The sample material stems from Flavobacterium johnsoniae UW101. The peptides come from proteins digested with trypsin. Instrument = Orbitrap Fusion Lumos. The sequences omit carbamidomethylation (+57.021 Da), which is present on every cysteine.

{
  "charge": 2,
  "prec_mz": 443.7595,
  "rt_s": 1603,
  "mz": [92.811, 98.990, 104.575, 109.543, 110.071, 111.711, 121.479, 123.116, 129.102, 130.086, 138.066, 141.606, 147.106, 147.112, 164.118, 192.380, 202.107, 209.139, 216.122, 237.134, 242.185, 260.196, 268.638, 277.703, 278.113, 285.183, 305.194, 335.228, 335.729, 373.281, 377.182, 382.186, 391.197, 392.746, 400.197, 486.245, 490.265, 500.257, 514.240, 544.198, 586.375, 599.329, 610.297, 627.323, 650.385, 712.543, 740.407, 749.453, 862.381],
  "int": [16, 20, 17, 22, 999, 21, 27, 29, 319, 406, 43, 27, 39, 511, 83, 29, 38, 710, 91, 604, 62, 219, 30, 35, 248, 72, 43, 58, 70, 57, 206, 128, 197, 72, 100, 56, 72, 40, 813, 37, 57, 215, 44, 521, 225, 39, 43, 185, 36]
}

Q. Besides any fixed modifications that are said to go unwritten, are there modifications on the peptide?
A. No, none to report.

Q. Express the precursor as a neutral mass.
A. It is 885.504 Da, since (m/z − 1.00728) × 2 gives that value.

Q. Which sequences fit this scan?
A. HVYNLLK (0.99)

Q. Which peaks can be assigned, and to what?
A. 110.071 (Imm-H); 129.102 (y1-H2O); 130.086 (y1-NH3); 147.112 (y1); 209.139 (a2); 237.134 (b2); 242.185 (y2-H2O); 260.196 (y2); 278.113 (int YN); 373.281 (y3); 377.182 (int VYN); 382.186 (b3-H2O); 391.197 (int YNL); 400.197 (b3); 486.245 (a4); 490.265 (int VYNL); 514.240 (b4); 599.329 (a5); 610.297 (b5-NH3); 627.323 (b5); 650.385 (y5); 740.407 (b6); 749.453 (y6)

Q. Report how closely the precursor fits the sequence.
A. Referenced to the computed m/z of 443.7609, the error is -3.1 ppm.

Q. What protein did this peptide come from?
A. Sensory/regulatory protein RpfC (Fjoh_3925, A5FCZ0), residues 264 to 270.

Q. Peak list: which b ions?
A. b2, b3, b4, b5 and b6.

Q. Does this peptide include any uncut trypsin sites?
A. None present.